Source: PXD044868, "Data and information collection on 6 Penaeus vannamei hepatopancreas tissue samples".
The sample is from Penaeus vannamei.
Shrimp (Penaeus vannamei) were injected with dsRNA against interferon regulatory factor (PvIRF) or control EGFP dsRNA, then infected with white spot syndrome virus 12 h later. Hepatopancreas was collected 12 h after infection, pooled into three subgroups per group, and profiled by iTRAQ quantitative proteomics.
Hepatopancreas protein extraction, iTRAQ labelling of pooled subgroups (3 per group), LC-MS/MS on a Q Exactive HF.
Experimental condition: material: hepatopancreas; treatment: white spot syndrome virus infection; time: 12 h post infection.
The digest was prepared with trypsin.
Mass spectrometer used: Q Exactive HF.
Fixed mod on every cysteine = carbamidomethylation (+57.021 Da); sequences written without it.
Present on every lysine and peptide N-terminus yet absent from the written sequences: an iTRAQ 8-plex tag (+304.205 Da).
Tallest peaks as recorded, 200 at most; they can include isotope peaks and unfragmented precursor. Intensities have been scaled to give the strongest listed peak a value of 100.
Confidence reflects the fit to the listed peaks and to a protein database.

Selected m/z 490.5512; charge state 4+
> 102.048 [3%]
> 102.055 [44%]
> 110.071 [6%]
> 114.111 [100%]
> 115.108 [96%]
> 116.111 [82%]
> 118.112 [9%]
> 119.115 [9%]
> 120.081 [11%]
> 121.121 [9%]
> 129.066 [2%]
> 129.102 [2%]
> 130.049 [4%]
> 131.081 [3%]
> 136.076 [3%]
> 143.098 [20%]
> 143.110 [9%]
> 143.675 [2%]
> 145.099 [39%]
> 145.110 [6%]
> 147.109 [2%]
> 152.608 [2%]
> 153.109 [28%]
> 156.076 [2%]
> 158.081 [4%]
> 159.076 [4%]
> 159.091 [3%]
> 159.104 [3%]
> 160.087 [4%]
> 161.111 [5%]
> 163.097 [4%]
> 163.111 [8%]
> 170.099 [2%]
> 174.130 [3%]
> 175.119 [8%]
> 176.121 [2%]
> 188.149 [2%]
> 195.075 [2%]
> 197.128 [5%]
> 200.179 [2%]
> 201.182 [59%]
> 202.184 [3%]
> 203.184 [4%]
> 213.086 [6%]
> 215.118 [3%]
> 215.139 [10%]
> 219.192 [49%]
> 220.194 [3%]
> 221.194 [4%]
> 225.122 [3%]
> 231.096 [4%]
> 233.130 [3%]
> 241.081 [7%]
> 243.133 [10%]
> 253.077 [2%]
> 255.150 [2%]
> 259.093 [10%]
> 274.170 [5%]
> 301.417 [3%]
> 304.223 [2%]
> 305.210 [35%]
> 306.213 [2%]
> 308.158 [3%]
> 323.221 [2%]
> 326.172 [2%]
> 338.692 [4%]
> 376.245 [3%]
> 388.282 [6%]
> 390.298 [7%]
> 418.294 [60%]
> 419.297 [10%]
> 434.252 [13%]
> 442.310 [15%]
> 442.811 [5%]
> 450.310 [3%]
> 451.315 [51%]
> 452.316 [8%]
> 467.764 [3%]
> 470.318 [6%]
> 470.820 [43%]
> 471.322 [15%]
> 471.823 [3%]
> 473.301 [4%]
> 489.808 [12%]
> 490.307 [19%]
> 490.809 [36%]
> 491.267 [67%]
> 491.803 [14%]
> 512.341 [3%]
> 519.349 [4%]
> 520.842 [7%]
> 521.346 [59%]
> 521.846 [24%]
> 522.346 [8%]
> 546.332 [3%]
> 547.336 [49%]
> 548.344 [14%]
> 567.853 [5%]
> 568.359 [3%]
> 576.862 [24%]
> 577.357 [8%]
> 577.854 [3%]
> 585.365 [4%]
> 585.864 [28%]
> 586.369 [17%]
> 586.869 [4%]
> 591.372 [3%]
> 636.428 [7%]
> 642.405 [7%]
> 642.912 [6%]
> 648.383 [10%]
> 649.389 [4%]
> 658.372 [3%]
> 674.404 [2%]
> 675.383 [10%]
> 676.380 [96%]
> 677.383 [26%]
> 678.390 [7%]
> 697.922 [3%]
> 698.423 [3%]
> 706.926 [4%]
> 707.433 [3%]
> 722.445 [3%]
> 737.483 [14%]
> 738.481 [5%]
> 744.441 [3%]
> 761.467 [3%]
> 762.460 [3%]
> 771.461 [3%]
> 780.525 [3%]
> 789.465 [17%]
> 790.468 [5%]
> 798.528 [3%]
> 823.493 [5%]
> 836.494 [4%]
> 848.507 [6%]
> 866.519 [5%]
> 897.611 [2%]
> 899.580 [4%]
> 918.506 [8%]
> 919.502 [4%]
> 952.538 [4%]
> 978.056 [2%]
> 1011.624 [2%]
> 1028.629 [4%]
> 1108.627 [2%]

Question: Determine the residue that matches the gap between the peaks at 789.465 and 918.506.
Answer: A residue mass of 129.043, that of glutamate (E), matches the observed gap of 129.041.

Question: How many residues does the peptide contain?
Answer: Number of residues: 9.

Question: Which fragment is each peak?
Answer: 451.315 y1 +K; 442.310 y2++ +K; 470.820 y3++ +G; 521.346 y4++ +T; 585.864 y5++ +E; 642.405 y6++ +L; 706.926 y7++ +E; 418.294 b1 +I; 547.336 b2 +E; 676.380 b3 +E; 789.465 b4 +L; 918.506 b5 +E; 512.341 y4-H2O++; 576.862 y5-H2O++; 697.922 y7-H2O++; 658.372 b3-H2O; 390.298 a1; 519.349 a2; 648.383 a3; 761.467 a4; 131.081 internal-TG-CO; 159.076 internal-TG; 213.086 internal-ET-H2O; 215.139 internal-EL-CO; 225.122 internal-EL-H2O; 231.096 internal-ET; 241.081 internal-EE-H2O; 243.133 internal-EL; 259.093 internal-EE; 591.372 internal-TGK; 102.055 immonium E; 305.210 cleaved tag; 114.111 tag reporter; 115.108 tag reporter; 116.111 tag reporter; 118.112 tag reporter; 119.115 tag reporter; 121.121 tag reporter; 306.213 cleaved tag isotope; 419.297 b1 isotope; 442.811 y2++ isotope; 452.316 y1 isotope; 471.322 y3++ isotope; 471.823 y3++ 2nd isotope; 521.846 y4++ isotope; 522.346 y4++ 2nd isotope; 548.344 b2 isotope; 586.369 y5++ isotope; 586.869 y5++ 2nd isotope; 642.912 y6++ isotope; 649.389 a3 isotope; 677.383 b3 isotope; 678.390 b3 2nd isotope; 698.423 y7-H2O++ isotope; 707.433 y7++ isotope; 790.468 b4 isotope; 919.502 b5 isotope

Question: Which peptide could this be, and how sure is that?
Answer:
#1 IEELETGKK 99%